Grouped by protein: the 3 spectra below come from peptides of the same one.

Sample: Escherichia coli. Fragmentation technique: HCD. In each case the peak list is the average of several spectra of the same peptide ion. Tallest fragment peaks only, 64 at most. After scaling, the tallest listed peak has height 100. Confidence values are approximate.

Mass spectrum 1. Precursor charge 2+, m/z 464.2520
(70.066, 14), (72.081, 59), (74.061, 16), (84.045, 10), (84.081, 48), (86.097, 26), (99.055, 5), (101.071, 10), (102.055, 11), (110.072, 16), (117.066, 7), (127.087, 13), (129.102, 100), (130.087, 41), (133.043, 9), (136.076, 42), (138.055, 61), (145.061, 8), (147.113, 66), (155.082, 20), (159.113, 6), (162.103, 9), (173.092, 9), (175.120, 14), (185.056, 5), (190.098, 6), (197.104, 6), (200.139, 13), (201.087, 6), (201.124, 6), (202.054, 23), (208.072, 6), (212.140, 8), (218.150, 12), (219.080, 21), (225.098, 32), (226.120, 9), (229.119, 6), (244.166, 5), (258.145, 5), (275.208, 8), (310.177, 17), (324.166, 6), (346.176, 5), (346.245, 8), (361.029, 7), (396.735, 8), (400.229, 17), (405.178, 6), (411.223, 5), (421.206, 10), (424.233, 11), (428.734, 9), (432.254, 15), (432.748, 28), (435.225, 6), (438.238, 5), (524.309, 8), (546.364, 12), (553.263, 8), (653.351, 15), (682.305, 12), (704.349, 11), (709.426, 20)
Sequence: AM(ox)YSIAKK
Match confidence: 0.99
Ions assigned: 84.08 = imm K-NH3, 86.10 = imm L/I, 129.10 = y1-H2O+, 130.09 = y1-NH3+, 136.08 = imm Y, 147.11 = y1+, 155.08 = b2-CH4SO+, 219.08 = b2+, 275.21 = y2+, 346.25 = y3+, 396.74 = y7-CH4SO++, 405.18 = b4-CH4SO+, 428.73 = y7++, 432.25 = prec-CH4SO++, 435.23 = internal YSIA, 546.36 = y5+, 709.43 = y6+

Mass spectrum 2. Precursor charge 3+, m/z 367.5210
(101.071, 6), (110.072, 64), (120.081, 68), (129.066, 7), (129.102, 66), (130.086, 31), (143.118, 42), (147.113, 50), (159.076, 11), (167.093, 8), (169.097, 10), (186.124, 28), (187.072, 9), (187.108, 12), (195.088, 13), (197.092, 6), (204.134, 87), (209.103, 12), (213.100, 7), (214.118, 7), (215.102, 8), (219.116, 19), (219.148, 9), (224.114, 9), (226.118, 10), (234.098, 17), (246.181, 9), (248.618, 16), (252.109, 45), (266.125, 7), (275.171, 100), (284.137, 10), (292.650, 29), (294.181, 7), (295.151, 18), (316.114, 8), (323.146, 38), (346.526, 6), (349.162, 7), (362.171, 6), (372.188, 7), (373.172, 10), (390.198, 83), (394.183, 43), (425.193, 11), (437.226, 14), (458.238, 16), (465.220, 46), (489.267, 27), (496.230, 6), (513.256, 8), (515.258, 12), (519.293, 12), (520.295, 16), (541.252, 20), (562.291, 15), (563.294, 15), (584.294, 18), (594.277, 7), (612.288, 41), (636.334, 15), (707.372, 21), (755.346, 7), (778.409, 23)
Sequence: AGGHAAFVDAGK
Match confidence: 0.99
Ions assigned: 101.07 = a2+, 110.07 = imm H, 120.08 = imm F, 129.07 = b2+, 129.10 = y1-H2O+, 130.09 = y1-NH3+, 147.11 = y1+, 159.08 = internal DA-CO, 167.09 = internal GH-CO, 186.12 = y2-H2O+, 187.07 = internal DA, 187.11 = y2-NH3+, 195.09 = internal GH, 204.13 = y2+, 209.10 = internal HA, 215.10 = internal VD, 219.12 = internal AF, 252.11 = internal GGH, 266.13 = internal GHA, 275.17 = y3+, 295.15 = a4+, 323.15 = b4+, 362.17 = internal FVD, 372.19 = y4-H2O+, 373.17 = y4-NH3+, 390.20 = y4+, 394.18 = b5+, 437.23 = a6+, 458.24 = y9++, 465.22 = b6+, 489.27 = y5+, 515.26 = y11++, 584.29 = a7+, 594.28 = b7-H2O+, 612.29 = b7+, 636.33 = y6+, 707.37 = y7+, 778.41 = y8+

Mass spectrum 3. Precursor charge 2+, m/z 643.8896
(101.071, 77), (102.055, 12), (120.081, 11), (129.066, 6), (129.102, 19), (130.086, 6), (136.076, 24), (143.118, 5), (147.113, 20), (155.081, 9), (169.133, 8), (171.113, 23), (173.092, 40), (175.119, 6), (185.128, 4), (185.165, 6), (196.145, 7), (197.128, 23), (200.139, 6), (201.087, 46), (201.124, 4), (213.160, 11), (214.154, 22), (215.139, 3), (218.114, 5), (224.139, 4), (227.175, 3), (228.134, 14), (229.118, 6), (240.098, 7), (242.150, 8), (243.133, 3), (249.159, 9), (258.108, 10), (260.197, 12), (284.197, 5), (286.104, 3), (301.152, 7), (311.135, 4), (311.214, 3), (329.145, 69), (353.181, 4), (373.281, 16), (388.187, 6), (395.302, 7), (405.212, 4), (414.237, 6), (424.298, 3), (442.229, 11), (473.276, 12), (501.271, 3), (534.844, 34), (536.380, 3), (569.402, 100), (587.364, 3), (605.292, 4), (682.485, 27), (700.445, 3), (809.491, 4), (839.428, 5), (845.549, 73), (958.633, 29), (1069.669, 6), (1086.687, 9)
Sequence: AEQIYIPVLIK
Match confidence: 0.99
Ions assigned: 101.07 = imm Q, 102.06 = imm E, 129.10 = y1-H2O+, 130.09 = y1-NH3+, 136.08 = imm Y, 147.11 = y1+, 169.13 = internal PV-CO, 173.09 = a2+, 185.17 = internal VL-CO, 197.13 = internal PV, 201.09 = b2+, 213.16 = internal VL, 214.15 = internal QI-CO, 227.18 = internal LI, 240.10 = internal EQ-H2O, 242.15 = internal QI, 258.11 = internal EQ, 260.20 = y2+, 301.15 = a3+, 311.14 = b3-H2O+, 329.15 = b3+, 373.28 = y3+, 405.21 = internal QIY, 414.24 = a4+, 442.23 = b4+, 473.28 = internal YIPV, 569.40 = y5+, 605.29 = b5+, 682.49 = y6+, 845.55 = y7+, 958.63 = y8+, 1069.67 = y9-NH3+, 1086.69 = y9+

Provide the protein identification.
Tryptophanase (tnaA, P0A853).

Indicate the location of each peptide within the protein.
AEQIYIPVLIK (105-115), AMYSIAKK (212-219), AGGHAAFVDAGK (355-366).

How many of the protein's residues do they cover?
Residue count: 31 covered of 471 total (7%).